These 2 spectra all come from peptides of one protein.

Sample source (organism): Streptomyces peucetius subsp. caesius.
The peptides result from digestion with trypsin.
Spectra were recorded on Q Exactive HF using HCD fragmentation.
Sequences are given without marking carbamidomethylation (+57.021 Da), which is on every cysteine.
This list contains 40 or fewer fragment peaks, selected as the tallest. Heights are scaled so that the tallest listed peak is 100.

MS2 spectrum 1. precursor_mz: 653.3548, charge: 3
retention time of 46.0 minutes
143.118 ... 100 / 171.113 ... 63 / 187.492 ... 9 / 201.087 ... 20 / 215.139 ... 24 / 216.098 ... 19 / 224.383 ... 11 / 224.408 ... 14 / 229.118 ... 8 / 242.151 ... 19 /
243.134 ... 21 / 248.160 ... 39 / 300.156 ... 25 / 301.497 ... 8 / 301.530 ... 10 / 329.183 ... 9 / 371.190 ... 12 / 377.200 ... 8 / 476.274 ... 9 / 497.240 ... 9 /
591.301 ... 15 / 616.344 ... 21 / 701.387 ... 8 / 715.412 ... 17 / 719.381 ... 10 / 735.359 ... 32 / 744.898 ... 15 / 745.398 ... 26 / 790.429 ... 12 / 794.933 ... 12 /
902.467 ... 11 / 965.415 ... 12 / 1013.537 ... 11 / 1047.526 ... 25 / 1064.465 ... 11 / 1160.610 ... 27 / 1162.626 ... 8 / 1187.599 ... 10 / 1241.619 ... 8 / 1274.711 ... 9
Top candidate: AVEAVSGALLEQAKDVETK (99%)
Identified fragments:
a2	143.12
b2	171.11
y2	248.16
y10	1160.61
y14 2+ isotope	745.40
b3	300.16
y9	1047.53
int LE-CO	215.14
int LE	243.13
int EA	201.09
int SGA	216.10
y14 2+	744.90
y5	591.30
b4	371.19
y7	790.43
y6	719.38
y4	476.27
int SGAL	329.18
int VE	229.12
y13 2+	701.39
y3	377.20
Another precursor seems to contribute: AVAVGCDVSDAAQVEAAVAR (3+), giving b3 242.15, y6 616.34, y7 715.41, y12 1187.60

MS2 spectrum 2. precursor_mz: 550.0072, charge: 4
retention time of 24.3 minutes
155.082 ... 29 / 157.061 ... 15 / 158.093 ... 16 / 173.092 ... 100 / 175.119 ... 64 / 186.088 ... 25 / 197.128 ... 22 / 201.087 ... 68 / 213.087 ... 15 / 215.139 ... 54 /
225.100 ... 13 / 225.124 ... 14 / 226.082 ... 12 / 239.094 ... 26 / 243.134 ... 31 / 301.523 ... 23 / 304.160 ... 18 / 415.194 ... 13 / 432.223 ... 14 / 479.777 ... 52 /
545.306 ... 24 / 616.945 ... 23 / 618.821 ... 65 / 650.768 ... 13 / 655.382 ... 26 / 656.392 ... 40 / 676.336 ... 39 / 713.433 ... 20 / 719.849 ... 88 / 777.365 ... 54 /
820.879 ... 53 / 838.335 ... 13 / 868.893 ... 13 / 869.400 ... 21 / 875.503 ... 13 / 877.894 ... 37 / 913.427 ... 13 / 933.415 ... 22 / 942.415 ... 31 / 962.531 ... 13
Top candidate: AEIENSDSDYDREKLQER (99%)
Identified fragments:
a2	173.09
y11 2+	719.85
b2	201.09
y9 2+	618.82
y1	175.12
y12 2+	777.37
int EI-CO	215.14
y13 2+	820.88
y7 2+	479.78
y10 2+	676.34
y14 2+	877.89
y15 2+	942.42
int EI	243.13
y5-H2O	655.38
y4	545.31
y15-H2O 2+	933.42
y14-H2O 2+ isotope	869.40
y2	304.16
y1-NH3	158.09
y3	432.22
int EI-H2O	225.12
y3-NH3	415.19
y14-H2O 2+	868.89

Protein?
Chaperonin GroEL (groL, A0ABY6I7C9).

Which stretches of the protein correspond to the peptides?
AVEAVSGALLEQAKDVETK (122-140), AEIENSDSDYDREKLQER (349-366).

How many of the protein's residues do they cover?
37 of 540 residues, which is 7%.